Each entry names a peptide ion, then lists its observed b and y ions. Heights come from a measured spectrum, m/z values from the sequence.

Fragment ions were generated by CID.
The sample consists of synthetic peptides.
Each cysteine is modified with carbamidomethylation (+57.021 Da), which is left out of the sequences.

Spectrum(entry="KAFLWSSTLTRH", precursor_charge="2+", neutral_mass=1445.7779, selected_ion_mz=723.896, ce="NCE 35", masses=np.array([312.178, 347.208, 357.698, 367.205, 401.214, 413.226, 460.292, 461.245, 494.254, 526.310, 550.796, 568.311, 624.330, 627.357, 646.362, 646.371, 659.849, 714.389, 733.403, 801.421, 820.435, 921.483, 987.501, 1034.567, 1100.585, 1135.615, 1247.653, 1291.716, 1318.690]), heights=np.array([7, 5, 1, 1, 1, 9, 23, 5, 5, 8, 4, 2, 35, 14, 92, 92, 38, 53, 6, 90, 5, 5, 100, 8, 27, 5, 13, 30, 8]), label=["y2", "b3", "y6++", "b6++", "y7++", "y3", "b4", "b8++", "y8++", "y4", "y9++", "b10++", "y10++", "y5", "b11++", "b5", "y11++", "y6", "b6", "y7", "b7", "b8", "y8", "b9", "y9", "b10", "y10", "b11", "y11"])

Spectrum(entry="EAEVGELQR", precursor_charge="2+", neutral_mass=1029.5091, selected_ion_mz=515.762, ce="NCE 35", masses=np.array([175.119, 201.087, 273.156, 301.666, 303.178, 330.130, 351.201, 415.722, 416.262, 429.198, 451.241, 486.219, 545.304, 602.326, 615.262, 701.394, 728.346, 830.437, 856.405, 901.474]), heights=np.array([6, 2, 1, 1, 14, 7, 6, 4, 34, 7, 1, 2, 10, 100, 3, 24, 2, 7, 2, 1]), label=["y1", "b2", "y4++", "y5++", "y2", "b3", "y6++", "y7++", "y3", "b4", "y8++", "b5", "y4", "y5", "b6", "y6", "b7", "y7", "b8", "y8"])

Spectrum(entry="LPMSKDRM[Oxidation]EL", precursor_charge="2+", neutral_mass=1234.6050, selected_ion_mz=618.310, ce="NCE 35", masses=np.array([211.144, 261.145, 279.159, 340.158, 342.185, 404.205, 408.180, 414.723, 429.217, 447.721, 488.241, 513.241, 552.762, 557.312, 561.768, 564.281, 672.339, 679.308, 807.403, 828.440, 894.435, 975.475, 1025.475, 1104.518, 1122.528]), heights=np.array([4, 1, 1, 1, 2, 1, 1, 1, 2, 5, 3, 21, 27, 7, 100, 13, 7, 13, 7, 2, 22, 1, 10, 1, 2]), label=["b2", "y2", "b5++", "y5++", "b3", "y6++", "y3", "b7++", "b4", "y7++", "b8++", "y8++", "b9++", "b5", "y9++", "y4", "b6", "y5", "y6", "b7", "y7", "b8", "y8", "b9", "y9"])

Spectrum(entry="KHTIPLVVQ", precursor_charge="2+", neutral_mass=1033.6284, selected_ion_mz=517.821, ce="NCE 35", masses=np.array([147.076, 246.145, 266.161, 289.176, 345.213, 367.209, 395.253, 444.787, 453.774, 458.297, 480.293, 555.350, 668.434, 690.430, 769.482, 789.498, 888.567, 906.541]), heights=np.array([7, 28, 5, 1, 5, 5, 7, 32, 5, 5, 55, 79, 10, 12, 4, 55, 100, 13]), label=["y1", "y2", "b2", "b5++", "y3", "b3", "b7++", "b8++", "y8++", "y4", "b4", "y5", "y6", "b6", "y7", "b7", "b8", "y8"])

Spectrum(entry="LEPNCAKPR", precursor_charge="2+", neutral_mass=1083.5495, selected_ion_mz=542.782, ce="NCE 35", masses=np.array([175.119, 243.134, 272.172, 316.171, 340.187, 373.192, 400.267, 407.200, 421.719, 454.230, 455.726, 471.304, 486.240, 614.260, 631.334, 685.297, 745.377, 813.392, 842.430, 910.445, 971.473]), heights=np.array([1, 3, 4, 1, 1, 1, 1, 1, 100, 1, 1, 2, 2, 1, 2, 1, 1, 1, 15, 1, 1]), label=["y1", "b2", "y2", "y5++", "b3", "y6++", "y3", "b7++", "y7++", "b4", "b8++", "y4", "y8++", "b5", "y5", "b6", "y6", "b7", "y7", "b8", "y8"])

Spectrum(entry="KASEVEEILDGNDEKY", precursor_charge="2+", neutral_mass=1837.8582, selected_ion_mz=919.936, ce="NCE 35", masses=np.array([287.171, 310.176, 416.214, 439.219, 477.214, 515.282, 554.246, 598.278, 644.325, 668.289, 712.333, 725.310, 765.352, 773.368, 776.854, 820.370, 829.399, 840.337, 855.889, 886.452, 953.421, 999.536, 1066.505, 1114.563, 1171.584, 1195.548, 1285.627, 1324.590, 1400.654, 1423.659, 1529.697, 1552.701, 1639.733, 1657.792, 1710.771]), heights=np.array([1, 10, 10, 15, 2, 12, 5, 1, 16, 4, 4, 82, 3, 31, 2, 12, 22, 43, 3, 58, 48, 51, 25, 100, 5, 20, 9, 26, 47, 13, 32, 4, 8, 1, 10]), label=["b3", "y2", "b4", "y3", "y8++", "b5", "y4", "y10++", "b6", "y5", "y12++", "y6", "b14++", "b7", "y13++", "y14++", "b15++", "y7", "y15++", "b8", "y8", "b9", "y9", "b10", "b11", "y10", "b12", "y11", "b13", "y12", "b14", "y13", "y14", "b15", "y15"])

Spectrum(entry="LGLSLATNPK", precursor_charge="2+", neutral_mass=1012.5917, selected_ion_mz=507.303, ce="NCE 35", masses=np.array([147.113, 171.113, 244.166, 265.650, 284.197, 322.192, 358.208, 371.229, 422.250, 450.761, 459.256, 484.313, 530.293, 555.350, 643.377, 656.398, 730.409, 770.441, 843.493, 867.493, 900.515]), heights=np.array([1, 5, 13, 1, 13, 1, 21, 16, 33, 4, 41, 29, 100, 12, 53, 8, 85, 7, 14, 1, 16]), label=["y1", "b2", "y2", "y5++", "b3", "y6++", "y3", "b4", "y8++", "y9++", "y4", "b5", "y5", "b6", "y6", "b7", "y7", "b8", "y8", "b9", "y9"])

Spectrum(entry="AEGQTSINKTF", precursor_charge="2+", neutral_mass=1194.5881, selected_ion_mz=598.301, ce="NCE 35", masses=np.array([166.086, 201.087, 258.108, 267.134, 355.198, 386.167, 395.229, 405.721, 465.238, 487.215, 498.261, 509.272, 515.762, 562.783, 574.247, 622.356, 687.331, 709.388, 801.374, 810.436, 929.469, 938.494, 995.516, 1030.516]), heights=np.array([1, 13, 4, 39, 1, 12, 17, 1, 6, 14, 44, 34, 100, 8, 6, 14, 12, 29, 9, 29, 54, 3, 34, 34]), label=["y1", "b2", "b3", "y2", "y6++", "b4", "y3", "y7++", "b9++", "b5", "y9++", "y4", "b10++", "y10++", "b6", "y5", "b7", "y6", "b8", "y7", "b9", "y8", "y9", "b10"])

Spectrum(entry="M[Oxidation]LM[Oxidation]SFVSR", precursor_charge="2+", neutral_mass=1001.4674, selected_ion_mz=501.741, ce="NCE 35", masses=np.array([175.119, 261.127, 262.151, 298.164, 361.219, 371.681, 408.162, 428.223, 495.194, 508.288, 595.320, 642.263, 741.331, 742.355, 828.363, 855.439]), heights=np.array([5, 30, 36, 1, 27, 6, 29, 5, 4, 12, 66, 9, 17, 100, 4, 5]), label=["y1", "b2", "y2", "y5++", "y3", "y6++", "b3", "y7++", "b4", "y4", "y5", "b5", "b6", "y6", "b7", "y7"])

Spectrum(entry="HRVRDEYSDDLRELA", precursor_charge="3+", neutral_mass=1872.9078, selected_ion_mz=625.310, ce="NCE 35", masses=np.array([197.121, 203.139, 275.172, 294.167, 332.686, 393.236, 397.207, 416.214, 478.738, 488.283, 522.255, 541.262, 549.337, 579.768, 601.367, 605.783, 637.281, 664.364, 693.823, 716.394, 741.347, 771.874, 790.881, 793.406, 831.421, 836.395, 892.937, 918.453, 956.470, 1043.502, 1081.516, 1210.559, 1325.586]), heights=np.array([1, 1, 4, 3, 35, 2, 11, 1, 5, 4, 4, 4, 4, 60, 100, 6, 91, 3, 5, 17, 6, 3, 5, 1, 4, 11, 5, 5, 1, 1, 6, 9, 1]), label=["b3++", "y2", "b4++", "b2", "b5++", "b3", "b6++", "y7++", "b7++", "y4", "b8++", "y9++", "b4", "b9++", "y5", "y10++", "b10++", "b5", "b11++", "y6", "y12++", "b12++", "y13++", "b6", "y7", "b13++", "b14++", "y8", "b7", "b8", "y9", "y10", "y11"])